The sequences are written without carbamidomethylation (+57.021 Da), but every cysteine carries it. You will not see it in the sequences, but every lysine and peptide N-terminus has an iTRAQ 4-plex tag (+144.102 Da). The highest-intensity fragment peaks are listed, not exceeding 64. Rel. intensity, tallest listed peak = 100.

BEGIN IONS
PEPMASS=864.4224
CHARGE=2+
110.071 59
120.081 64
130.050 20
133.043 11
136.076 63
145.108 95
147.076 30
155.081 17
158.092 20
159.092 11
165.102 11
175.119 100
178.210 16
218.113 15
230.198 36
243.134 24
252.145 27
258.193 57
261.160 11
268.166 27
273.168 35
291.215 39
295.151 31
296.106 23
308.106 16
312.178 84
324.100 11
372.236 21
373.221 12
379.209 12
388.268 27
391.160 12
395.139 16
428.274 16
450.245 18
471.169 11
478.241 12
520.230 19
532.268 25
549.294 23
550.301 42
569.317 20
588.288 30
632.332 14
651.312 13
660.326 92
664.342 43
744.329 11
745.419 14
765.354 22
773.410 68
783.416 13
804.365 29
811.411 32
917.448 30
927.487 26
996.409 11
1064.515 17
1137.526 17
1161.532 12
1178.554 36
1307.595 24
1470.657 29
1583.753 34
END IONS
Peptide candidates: {"LYENFISEFEHR": "90%"}
Modified residues: only the fixed ones | Cleavages seen: 9 of 11 | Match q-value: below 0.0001 | Source protein: 26S proteasome non-ATPase regulatory subunit 13 (Psmd13, Q9WVJ2) | Protein positions: 59-70 | Organism: Mus musculus | Measured neutral mass: 1726.830 Da
Peaks accounted for: 175.119 [y1]; 312.178 [y2]; 588.288 [y4]; 804.365 [y6]; 917.448 [y7]; 1064.515 [y8]; 1178.554 [y9]; 1307.595 [y10]; 1470.657 [y11]; 258.193 [b1]; 550.301 [b3]; 664.342 [b4]; 811.411 [b5]; 158.092 [y1-NH3]; 295.151 [y2-NH3]; 1161.532 [y9-NH3]; 230.198 [a1]; 783.416 [a5]; 261.160 [internal-FI]; 391.160 [internal-ENF]; 110.071 [imm(H)]; 120.081 [imm(F)]; 136.076 [imm(Y)]; 145.108 [tag ion]

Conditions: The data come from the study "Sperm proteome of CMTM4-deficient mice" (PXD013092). The material is from Mus musculus. Conditions of this sample: material: sperm; itraq mix: Cmtm4 knockout and wild type. Proteolysis was carried out with trypsin. Acquisition was done on Q Exactive.